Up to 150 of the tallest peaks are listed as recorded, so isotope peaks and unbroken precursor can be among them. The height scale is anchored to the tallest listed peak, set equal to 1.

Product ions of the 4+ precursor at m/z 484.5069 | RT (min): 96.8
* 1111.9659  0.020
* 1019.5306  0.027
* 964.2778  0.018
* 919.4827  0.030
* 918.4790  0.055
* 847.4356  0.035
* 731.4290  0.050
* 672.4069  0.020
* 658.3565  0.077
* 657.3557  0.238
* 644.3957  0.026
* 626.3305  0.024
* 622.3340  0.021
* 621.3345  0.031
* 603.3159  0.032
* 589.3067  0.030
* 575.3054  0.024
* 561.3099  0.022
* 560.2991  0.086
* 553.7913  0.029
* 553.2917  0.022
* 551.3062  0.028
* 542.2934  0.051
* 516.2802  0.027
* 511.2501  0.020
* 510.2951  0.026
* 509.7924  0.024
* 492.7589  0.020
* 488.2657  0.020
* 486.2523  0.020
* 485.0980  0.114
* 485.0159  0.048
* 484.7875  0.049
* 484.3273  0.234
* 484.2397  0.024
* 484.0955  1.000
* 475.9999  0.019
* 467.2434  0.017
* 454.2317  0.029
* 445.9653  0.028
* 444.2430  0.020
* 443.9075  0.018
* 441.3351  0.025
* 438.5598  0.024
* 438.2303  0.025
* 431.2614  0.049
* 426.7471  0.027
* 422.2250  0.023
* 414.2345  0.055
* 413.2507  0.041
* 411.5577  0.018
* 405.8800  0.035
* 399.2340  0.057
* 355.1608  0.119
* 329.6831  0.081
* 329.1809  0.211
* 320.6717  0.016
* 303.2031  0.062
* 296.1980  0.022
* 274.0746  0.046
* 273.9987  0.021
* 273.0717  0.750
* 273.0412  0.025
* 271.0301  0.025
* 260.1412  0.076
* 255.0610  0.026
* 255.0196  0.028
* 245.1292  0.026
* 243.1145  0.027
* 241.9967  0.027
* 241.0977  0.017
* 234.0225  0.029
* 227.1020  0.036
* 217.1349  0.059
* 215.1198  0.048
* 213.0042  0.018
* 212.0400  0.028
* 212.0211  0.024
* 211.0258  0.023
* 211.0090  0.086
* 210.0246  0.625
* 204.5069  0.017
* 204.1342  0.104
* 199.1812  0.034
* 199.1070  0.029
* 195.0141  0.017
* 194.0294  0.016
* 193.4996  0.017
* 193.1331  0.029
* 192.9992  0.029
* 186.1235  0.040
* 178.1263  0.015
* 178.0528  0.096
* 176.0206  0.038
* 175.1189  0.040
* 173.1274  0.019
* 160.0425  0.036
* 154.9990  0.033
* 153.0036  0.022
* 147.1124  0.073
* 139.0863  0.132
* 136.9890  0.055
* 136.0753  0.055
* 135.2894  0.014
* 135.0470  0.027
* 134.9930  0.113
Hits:
* KMPFTEKIMATPEQVGK (99%)
Chemical formula: C86H143N21O25S2 | Calculated mass: 1934.0005 Da | Precursor error: -1.1 ppm | Share of listed intensity explained: 24% | Cleavages seen: 11 of 16 | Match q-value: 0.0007 | Protein: X-ray repair cross-complementing protein 6 (XRCC6, P12956) | Position in protein: 445-461 | Species: Homo sapiens
Identified fragments:
* 147.1124 = y1
* 186.1235 = y2-H2O
* 204.1342 = y2
* 243.1145 = b2-NH3
* 260.1412 = b2
* 303.2031 = y3
* 320.6717 = y6-NH3++
* 329.1809 = y6++
* 329.6831 = y6++ 13C
* 355.1608 = int. PEQ
* 413.2507 = y4-H2O
* 414.2345 = y4-NH3
* 431.2614 = y4
* 444.2430 = y12+++
* 454.2317 = int. PEQV
* 486.2523 = b4-H2O
* 488.2657 = b8++
* 511.2501 = int. PEQVG
* 542.2934 = y5-H2O
* 553.7913 = b9++
* 560.2991 = y5
* 589.3067 = b10++
* 603.3159 = int. PFTEK
* 657.3557 = y6
* 658.3565 = y6 13C

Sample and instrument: Organisms in this study: Homo sapiens and Mus musculus. Proteolysis was carried out with trypsin. MS used: Q Exactive.